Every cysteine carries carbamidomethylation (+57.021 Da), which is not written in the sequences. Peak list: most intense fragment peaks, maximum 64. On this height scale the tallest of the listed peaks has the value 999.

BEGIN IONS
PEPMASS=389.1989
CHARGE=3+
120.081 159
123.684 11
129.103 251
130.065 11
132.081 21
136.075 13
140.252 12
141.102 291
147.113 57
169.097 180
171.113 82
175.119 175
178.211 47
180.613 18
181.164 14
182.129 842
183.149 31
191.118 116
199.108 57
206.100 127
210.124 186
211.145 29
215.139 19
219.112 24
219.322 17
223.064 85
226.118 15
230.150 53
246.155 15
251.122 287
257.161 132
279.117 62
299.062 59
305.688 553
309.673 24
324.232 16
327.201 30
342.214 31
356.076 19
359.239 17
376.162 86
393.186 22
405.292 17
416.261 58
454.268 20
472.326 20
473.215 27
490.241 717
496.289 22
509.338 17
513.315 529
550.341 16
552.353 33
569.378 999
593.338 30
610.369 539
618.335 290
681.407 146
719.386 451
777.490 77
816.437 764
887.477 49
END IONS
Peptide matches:
#1 MFAPTKPW(diox)R (prob. 90%)
Theoretical neutral mass: 1164.5750 Da
Mass error: -0.1 ppm
Share of listed intensity explained: 34%
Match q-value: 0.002
Neutral mass: 1164.575 Da
Stretches of unproven order: M1-F2
Peaks accounted for: 120.081 is imm(F); 175.119 is y1; 251.122 is a2; 279.117 is b2; 309.673 is y4^2; 327.201 is internal PTK; 376.162 is y2-NH3; 393.186 is y2; 473.215 is y3-NH3; 490.241 is y3; 618.335 is y4; 719.386 is y5; 816.437 is y6; 887.477 is y7

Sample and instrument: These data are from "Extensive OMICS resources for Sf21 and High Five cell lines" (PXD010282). The study covers Spodoptera frugiperda and Trichoplusia ni. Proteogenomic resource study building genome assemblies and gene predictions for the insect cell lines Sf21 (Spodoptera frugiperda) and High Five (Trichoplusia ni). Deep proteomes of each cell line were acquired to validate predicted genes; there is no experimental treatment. Experimental condition: strain: High Five; material: cells; extract: tryptic peptides, high pH reversed-phase prefractionated; method: MaxQuant Andromeda peak list, HCD FTMS. Enzyme used for proteolysis: trypsin. Processing: isotope clusters collapsed and converted to charge 1; other peaks left as measured.